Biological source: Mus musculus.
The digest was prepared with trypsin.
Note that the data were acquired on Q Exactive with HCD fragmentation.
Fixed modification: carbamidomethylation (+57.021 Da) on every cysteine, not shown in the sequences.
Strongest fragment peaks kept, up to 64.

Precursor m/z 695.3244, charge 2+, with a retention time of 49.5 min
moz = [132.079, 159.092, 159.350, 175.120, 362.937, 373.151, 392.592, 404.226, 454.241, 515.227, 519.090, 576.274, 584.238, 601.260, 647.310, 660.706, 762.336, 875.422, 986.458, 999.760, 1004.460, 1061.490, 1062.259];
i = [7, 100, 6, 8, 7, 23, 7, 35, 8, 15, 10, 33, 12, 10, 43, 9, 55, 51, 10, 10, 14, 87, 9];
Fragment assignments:
159.092	imm. W
175.120	y1
373.151	internal WGE
404.226	y4
515.227	b5
576.274	y6
647.310	y7
762.336	y8
875.422	y9
986.458	y10-H2O
1004.460	y10
1061.490	y11
Leading candidate: AAWGELDAGDTGAR
Confidence: firm
PTMs: none; Theoretical neutral mass: 1388.6321 Da; Error: +1.6 ppm; Backbone bonds with an ion: 8 of 13; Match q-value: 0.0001; Protein: Growth/differentiation factor 6 (Gdf6, P43028); Organism: Mus musculus; Precursor neutral mass: 1388.634 Da; Residues the ladder does not order: A1-W3, G9-D10, T11-A13